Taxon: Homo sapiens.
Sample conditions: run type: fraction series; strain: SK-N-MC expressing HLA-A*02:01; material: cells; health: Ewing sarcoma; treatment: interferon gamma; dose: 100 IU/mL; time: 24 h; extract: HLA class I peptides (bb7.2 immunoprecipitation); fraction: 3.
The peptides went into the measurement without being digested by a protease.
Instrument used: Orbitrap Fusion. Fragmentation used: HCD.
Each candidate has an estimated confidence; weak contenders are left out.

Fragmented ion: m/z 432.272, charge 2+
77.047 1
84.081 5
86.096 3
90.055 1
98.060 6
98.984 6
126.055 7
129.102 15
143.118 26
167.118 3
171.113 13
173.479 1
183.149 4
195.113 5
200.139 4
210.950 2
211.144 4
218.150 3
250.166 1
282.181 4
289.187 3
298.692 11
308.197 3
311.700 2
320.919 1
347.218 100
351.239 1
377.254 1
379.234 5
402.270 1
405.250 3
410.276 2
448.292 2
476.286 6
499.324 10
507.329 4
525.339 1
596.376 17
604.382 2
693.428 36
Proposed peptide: AVPPPLAKA (prob. 99%)
Calculated mass: 862.5276 Da
Explained intensity: 86%
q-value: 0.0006
Neutral mass: 862.529 Da
Ions assigned: 347.218 is y7²⁺, 693.428 is y7, 143.118 is a2, 596.376 is y6, 171.113 is b2, 298.692 is y6²⁺, 499.324 is y5, 476.286 is internal PPPLA, 379.234 is b8-NH3²⁺, 195.113 is internal PP, 84.081 is imm(K-NH3), 211.144 is internal PL, 200.139 is y2-H2O, 183.149 is internal PL-CO, 507.329 is internal PPLAK, 282.181 is internal PLA, 308.197 is internal PPL, 218.150 is y2, 289.187 is y3, 86.096 is imm(L/I), 405.250 is internal PPPL, 167.118 is internal PP-CO, 410.276 is internal PLAK, 604.382 is internal PPPLAK, 250.166 is y5²⁺, 402.270 is y4, 90.055 is y1